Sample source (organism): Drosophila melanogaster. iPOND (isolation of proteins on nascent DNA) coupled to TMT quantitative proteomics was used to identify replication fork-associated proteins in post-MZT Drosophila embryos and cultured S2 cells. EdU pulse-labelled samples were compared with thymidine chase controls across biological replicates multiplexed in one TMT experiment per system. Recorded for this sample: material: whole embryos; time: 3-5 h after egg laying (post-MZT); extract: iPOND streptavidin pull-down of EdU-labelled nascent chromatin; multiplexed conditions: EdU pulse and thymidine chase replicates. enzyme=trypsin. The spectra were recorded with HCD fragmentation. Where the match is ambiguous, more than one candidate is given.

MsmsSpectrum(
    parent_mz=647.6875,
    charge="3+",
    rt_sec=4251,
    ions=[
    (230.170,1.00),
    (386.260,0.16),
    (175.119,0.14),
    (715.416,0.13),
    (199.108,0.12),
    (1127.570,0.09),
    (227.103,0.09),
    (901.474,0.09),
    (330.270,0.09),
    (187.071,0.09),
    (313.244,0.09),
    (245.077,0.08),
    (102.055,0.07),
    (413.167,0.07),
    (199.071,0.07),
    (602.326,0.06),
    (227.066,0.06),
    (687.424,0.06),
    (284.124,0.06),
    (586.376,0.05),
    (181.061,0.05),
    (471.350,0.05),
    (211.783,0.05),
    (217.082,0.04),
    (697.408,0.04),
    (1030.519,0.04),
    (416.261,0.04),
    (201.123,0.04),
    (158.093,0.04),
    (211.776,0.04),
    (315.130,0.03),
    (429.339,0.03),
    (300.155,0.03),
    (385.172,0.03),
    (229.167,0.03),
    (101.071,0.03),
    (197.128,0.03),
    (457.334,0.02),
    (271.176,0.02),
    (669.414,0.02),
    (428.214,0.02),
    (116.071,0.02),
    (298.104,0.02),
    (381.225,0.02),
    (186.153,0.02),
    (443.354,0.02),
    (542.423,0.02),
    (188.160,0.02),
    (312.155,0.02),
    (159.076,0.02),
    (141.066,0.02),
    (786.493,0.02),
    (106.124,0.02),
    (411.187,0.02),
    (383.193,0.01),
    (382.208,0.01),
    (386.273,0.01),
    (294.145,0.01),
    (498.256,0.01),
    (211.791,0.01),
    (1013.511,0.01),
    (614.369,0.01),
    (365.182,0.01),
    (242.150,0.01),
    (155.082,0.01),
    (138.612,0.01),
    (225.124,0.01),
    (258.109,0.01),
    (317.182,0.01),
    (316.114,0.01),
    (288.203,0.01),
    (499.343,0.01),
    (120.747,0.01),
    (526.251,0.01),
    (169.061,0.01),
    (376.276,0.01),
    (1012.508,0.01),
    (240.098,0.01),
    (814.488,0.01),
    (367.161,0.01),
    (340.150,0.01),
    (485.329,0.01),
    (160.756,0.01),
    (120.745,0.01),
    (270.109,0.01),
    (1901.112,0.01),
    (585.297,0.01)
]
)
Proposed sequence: EDLK(tmt)VPEGELGEQLR (near certain, 99%)
Mods: a TMT 6/10/11-plex tag on K4
Theoretical neutral mass: 1940.0418 Da
Mass error: -0.6 ppm
Matched intensity: 61%
Backbone bonds with an ion: 9 of 14
Protein: Eukaryotic translation initiation factor 5A (eEF5, Q9GU68)
Protein positions: 112-126
Organism: Drosophila melanogaster
Precursor neutral mass: 1940.041 Da
Order taken from the database: E1-D2, L3-K4, G8-L10, G11-E12
Peaks accounted for:
y1+ +R: 175.119
y2+ +L: 288.203
y3+ +Q: 416.261
y5+ +GE: 602.326
y8+ +GEL: 901.474
y9+ +E: 1030.519
y10+ +P: 1127.570
b2+ +ED: 245.077
b4+ +LK(tmt): 715.416
b5+ +V: 814.488
y1-NH3+: 158.093
y2-NH3+: 271.176
y5-NH3+: 585.297
y9-H2O+: 1012.508
b2-H2O+: 227.066
b3-H2O+: 340.150
b4-H2O+: 697.408
a1+: 102.055
a2+: 217.082
a4+: 687.424
a5+: 786.493
int(PEG): 284.124
int(EGE-H2O): 298.104
int(GEL): 300.155
int(GEQ): 315.130
int(EGE): 316.114
int(VPEG): 383.193
int(PEGE): 413.167
int(LGEQ): 428.214
int(PEGEL): 526.251
int(DLK(tmt)): 586.376
Q immonium: 101.071
intact tag: 230.170
y9-H2O+ iso1: 1013.511